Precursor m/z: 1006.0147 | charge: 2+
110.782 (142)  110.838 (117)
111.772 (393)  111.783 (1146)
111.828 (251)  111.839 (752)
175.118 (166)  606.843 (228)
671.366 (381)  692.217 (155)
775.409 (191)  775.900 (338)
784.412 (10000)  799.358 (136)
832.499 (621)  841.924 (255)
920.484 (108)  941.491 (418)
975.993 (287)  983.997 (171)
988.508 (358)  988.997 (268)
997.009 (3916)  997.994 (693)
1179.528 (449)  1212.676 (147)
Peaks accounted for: 175.118 -> y1, 832.499 -> y7, 1212.676 -> y10, 606.843 -> y10^2, 671.366 -> y11^2, 784.412 -> y13^2, 841.924 -> y14^2, 941.491 -> y16^2, 1179.528 -> b10, 775.409 -> y13-18^2, 775.900 -> y13-17^2, 997.009 -> prec-18^2
First choice: EAKDPEEHKDRTVISTR, fairly high, 90%
Calculated monoisotopic mass: 2010.0130 Da
Mass error: +0.9 ppm
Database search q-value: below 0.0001
Source protein: Uncharacterized protein (Amuc_0464, B2UNJ0)
Location: 189-205
Organism: Akkermansia muciniphila
Observed mass: 2010.015 Da
Order taken from the database: A2-K3, P5-E6, H8-D10, R11-T16

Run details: Taxonomy: Akkermansia muciniphila ATCC BAA-835. Sample conditions: strain: MucT (ATCC BAA-835); material: cells; medium: basal medium; treatment: vehicle control; time: 12 h. The digesting enzyme was trypsin. MS instrument: Orbitrap Exploris 480 | fragmentation: HCD.